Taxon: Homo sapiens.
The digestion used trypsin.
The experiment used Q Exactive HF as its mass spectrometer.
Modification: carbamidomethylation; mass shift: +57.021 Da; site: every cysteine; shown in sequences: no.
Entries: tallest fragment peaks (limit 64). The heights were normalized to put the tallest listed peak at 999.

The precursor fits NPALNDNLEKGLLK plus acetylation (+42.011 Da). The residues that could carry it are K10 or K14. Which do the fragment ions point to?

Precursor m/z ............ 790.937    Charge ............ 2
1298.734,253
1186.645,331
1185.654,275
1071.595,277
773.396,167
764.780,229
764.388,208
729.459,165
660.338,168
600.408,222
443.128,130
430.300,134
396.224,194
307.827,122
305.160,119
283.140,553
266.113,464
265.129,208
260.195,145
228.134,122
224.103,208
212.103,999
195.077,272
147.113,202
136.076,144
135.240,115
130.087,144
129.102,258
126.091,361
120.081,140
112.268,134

Localization to K10 is in line with y1 at 147.113, y2 at 260.195 and y4 at 430.300; localization to K14 is not. The position is K10, as in NPALNDNLEK(+42.01)GLLK.

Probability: 99%
Explained peaks: {"212.103": "b2", "283.140": "b3", "266.113": "b3-NH3", "126.091": "immonium K(ac)-NH3", "1071.595": "y9", "1185.654": "y10", "195.077": "b2-NH3", "129.102": "y1-H2O", "1298.734": "y11", "600.408": "y5", "265.129": "b3-H2O", "147.113": "y1", "396.224": "b4", "729.459": "y6", "260.195": "y2", "130.087": "y1-NH3", "430.300": "y4", "228.134": "internal-LN"}